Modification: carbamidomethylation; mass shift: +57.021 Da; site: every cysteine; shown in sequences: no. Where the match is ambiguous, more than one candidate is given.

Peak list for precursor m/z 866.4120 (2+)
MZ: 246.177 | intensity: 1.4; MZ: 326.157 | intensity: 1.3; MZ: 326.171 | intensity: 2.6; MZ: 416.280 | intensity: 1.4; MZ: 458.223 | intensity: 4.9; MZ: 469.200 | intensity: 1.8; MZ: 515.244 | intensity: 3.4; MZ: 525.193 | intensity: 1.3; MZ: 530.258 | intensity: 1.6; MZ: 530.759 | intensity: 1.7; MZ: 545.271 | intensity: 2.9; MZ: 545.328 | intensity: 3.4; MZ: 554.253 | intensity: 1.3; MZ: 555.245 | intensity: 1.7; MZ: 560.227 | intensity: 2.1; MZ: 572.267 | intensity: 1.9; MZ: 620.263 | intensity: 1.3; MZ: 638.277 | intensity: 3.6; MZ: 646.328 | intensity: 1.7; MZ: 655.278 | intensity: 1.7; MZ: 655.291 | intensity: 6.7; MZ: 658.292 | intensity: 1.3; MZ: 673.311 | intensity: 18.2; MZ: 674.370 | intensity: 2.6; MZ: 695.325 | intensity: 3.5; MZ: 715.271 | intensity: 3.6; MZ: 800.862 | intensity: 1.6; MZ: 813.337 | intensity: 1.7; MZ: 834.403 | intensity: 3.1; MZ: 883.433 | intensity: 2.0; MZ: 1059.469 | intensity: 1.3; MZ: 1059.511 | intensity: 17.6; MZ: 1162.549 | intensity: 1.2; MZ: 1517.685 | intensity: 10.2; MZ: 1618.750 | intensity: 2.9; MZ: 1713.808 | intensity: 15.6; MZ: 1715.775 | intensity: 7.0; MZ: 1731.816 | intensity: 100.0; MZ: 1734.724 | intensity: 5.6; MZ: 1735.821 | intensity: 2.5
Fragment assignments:
246.177: y2 +VK
416.280: y4 +AV
545.328: y5 +E
674.370: y6 +E
834.403: y7 +C
1059.511: y9 +PQ
530.258: y9²⁺
1517.685: y14
458.223: b4
515.244: b5 +G
572.267: b6 +G
673.311: b7 +T
800.862: y15-H2O²⁺
326.171: b3-H2O
554.253: b6-H2O
555.245: b6-NH3
1731.816: parent
715.271: int PQCEEA
530.759: y9²⁺ 13C
Proposed peptides:
  ITENGGTPQCEEAVVK (almost certain)
Modified residues: only the fixed ones
Elemental formula: C71H118N20O28S
Monoisotopic mass: 1730.8145 Da
Share of listed intensity explained: 72%
Bonds covered: 10 of 15
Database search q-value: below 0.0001
Measured neutral mass: 1730.809 Da

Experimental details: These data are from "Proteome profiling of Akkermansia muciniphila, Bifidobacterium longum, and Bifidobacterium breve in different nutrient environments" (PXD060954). The sample derives from Akkermansia muciniphila ATCC BAA-835. Recorded for this sample: strain: ATCC BAA-835; treatment: monoculture; medium: BHI base medium; material: cell pellet; time: 24 h. Digestion: trypsin. The peptides were measured on timsTOF Pro.